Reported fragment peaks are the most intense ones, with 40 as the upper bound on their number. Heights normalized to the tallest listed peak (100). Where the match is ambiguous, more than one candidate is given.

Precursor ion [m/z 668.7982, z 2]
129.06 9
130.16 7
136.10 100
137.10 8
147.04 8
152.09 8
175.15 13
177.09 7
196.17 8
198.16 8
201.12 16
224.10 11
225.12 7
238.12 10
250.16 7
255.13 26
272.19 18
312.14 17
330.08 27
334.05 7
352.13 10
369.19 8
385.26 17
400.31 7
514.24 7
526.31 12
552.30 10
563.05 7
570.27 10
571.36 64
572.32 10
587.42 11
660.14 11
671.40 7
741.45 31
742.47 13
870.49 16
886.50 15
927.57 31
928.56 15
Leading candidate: GGS[+79.9663]QGEAVGELPR
How sure: confident, 99%
Precursor mass error: -0.1 ppm
Share of listed intensity explained: 48%
Cleavages seen: 8 of 12
Protein: 2',3'-cyclic-nucleotide 3'-phosphodiesterase (Cnp, P16330)
Position in protein: 356-368
Protein's organism: Mus musculus
Observed mass: 1335.582 Da
Order not shown by the fragments: G1-Q4, A7-V8
Peak labels:
175.15 y1
255.13 y2-NH3
272.19 y2
312.14 b4-H3PO4
369.19 b5-H3PO4
385.26 y3
514.24 y4
563.05 y11-H3PO4(2+)
571.36 y5
572.32 y5 M+1
660.14 precursor-H2O(2+)
741.45 y7
742.47 y7 M+1
870.49 y8
927.57 y9
928.56 y9 M+1

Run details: Species sampled: Mus musculus. The mass spectrometer used for acquisition was Orbitrap Fusion Lumos. Expect fragment mass errors of up to 0.5 m/z.